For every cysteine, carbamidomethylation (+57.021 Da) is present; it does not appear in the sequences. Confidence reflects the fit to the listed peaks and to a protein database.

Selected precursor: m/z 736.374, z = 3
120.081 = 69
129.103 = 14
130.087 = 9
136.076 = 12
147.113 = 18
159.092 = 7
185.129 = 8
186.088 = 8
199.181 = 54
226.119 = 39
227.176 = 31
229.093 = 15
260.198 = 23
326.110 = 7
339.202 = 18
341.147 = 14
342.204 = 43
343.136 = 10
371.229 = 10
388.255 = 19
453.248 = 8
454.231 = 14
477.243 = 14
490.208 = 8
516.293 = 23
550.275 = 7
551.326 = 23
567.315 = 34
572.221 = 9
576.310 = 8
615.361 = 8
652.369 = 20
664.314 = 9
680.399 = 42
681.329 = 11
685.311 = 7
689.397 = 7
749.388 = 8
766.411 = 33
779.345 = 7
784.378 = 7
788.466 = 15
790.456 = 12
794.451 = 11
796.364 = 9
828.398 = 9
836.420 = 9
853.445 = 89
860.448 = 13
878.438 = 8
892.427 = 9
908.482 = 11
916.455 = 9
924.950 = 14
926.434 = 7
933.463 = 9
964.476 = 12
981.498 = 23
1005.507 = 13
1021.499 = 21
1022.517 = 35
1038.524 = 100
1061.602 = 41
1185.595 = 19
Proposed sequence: ILDPQINNNFGQSNTYQLK (confidence 99%)
Mods: none
Bonds covered: 15 of 18
From protein: Transmembrane protease serine 11A (TMPRSS11A, Q6ZMR5)
Protein's organism: Homo sapiens
Measured neutral mass: 2206.100 Da
Order not fixed by the main ion series: P4-Q5
Assignments:
ion	m/z
y1	147.113
y2	260.198
y3	388.255
y4	551.326
y5	652.369
y6	766.411
y7	853.445
y8	981.498
y9	1038.524
y10	1185.595
y16^2	933.463
b2	227.176
b3	342.204
b5	567.315
b6	680.399
b8	908.482
y1-H2O	129.103
y1-NH3	130.087
y3-NH3	371.229
y6-NH3	749.388
y7-NH3	836.420
y8-NH3	964.476
y9-NH3	1021.499
y16-NH3^2	924.950
b9-NH3	1005.507
a2	199.181
int(GQ)	186.088
int(PQ)	226.119
int(NN)	229.093
int(PQI)	339.202
int(DPQ)	341.147
int(NNN)	343.136
int(PQIN)	453.248
int(LDPQ)	454.231
int(NNNF)	490.208
int(PQINNN)	681.329
F immonium	120.081
Y immonium	136.076

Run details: Material from Homo sapiens was analysed. For digestion, trypsin was used. Dissociation method: HCD.